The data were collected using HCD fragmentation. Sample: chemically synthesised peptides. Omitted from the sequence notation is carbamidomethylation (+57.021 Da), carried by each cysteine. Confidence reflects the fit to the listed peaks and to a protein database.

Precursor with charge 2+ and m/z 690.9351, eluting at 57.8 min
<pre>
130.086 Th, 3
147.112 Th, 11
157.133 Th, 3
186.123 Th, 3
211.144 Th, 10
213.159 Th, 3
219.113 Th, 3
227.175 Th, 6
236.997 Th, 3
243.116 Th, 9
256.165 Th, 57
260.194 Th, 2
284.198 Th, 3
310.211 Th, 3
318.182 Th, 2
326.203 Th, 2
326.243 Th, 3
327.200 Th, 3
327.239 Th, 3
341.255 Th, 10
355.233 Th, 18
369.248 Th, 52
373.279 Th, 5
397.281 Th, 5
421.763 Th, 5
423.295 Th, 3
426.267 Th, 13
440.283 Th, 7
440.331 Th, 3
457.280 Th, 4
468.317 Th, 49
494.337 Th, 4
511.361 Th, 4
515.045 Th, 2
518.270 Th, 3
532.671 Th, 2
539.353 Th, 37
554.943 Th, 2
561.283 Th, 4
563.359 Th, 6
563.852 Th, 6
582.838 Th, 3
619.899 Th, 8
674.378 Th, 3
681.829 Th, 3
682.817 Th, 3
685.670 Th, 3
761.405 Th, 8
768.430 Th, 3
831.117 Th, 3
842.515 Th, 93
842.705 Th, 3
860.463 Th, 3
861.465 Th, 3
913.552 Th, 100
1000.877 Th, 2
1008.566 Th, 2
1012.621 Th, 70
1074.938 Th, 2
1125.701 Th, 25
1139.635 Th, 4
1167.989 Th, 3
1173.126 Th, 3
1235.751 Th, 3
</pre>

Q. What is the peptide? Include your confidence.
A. AAILVAPCLVLIK (99%)

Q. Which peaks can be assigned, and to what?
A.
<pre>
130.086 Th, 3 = y1-NH3
147.112 Th, 11 = y1
157.133 Th, 3 = unknown
186.123 Th, 3 = unknown
211.144 Th, 10 = unknown
213.159 Th, 3 = LV internal
219.113 Th, 3 = unknown
227.175 Th, 6 = IL internal
236.997 Th, 3 = unknown
243.116 Th, 9 = unknown
256.165 Th, 57 = b3
260.194 Th, 2 = y2
284.198 Th, 3 = LVA internal
310.211 Th, 3 = unknown
318.182 Th, 2 = unknown
326.203 Th, 2 = unknown
326.243 Th, 3 = ILV internal
327.200 Th, 3 = unknown
327.239 Th, 3 = unknown
341.255 Th, 10 = a4
355.233 Th, 18 = unknown
369.248 Th, 52 = b4
373.279 Th, 5 = y3
397.281 Th, 5 = AILV internal
421.763 Th, 5 = y7²⁺
423.295 Th, 3 = unknown
426.267 Th, 13 = unknown
440.283 Th, 7 = unknown
440.331 Th, 3 = unknown
457.280 Th, 4 = y8²⁺
468.317 Th, 49 = b5
494.337 Th, 4 = unknown
511.361 Th, 4 = a6
515.045 Th, 2 = unknown
518.270 Th, 3 = unknown
532.671 Th, 2 = unknown
539.353 Th, 37 = b6
554.943 Th, 2 = unknown
561.283 Th, 4 = unknown
563.359 Th, 6 = y10²⁺
563.852 Th, 6 = unknown
582.838 Th, 3 = unknown
619.899 Th, 8 = y11²⁺
674.378 Th, 3 = unknown
681.829 Th, 3 = unknown
682.817 Th, 3 = unknown
685.670 Th, 3 = unknown
761.405 Th, 8 = unknown
768.430 Th, 3 = unknown
831.117 Th, 3 = unknown
842.515 Th, 93 = y7
842.705 Th, 3 = unknown
860.463 Th, 3 = unknown
861.465 Th, 3 = unknown
913.552 Th, 100 = y8
1000.877 Th, 2 = unknown
1008.566 Th, 2 = unknown
1012.621 Th, 70 = y9
1074.938 Th, 2 = unknown
1125.701 Th, 25 = y10
1139.635 Th, 4 = unknown
1167.989 Th, 3 = unknown
1173.126 Th, 3 = unknown
1235.751 Th, 3 = unknown
</pre>

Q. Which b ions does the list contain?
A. b3, b4, b5 and b6.

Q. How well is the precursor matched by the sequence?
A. The deviation from the calculated m/z of 690.9360 is -1.3 ppm.

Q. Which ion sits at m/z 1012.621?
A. m/z 1012.621 is y9: the last 9 residues (VAPCLVLIK), charge 1+.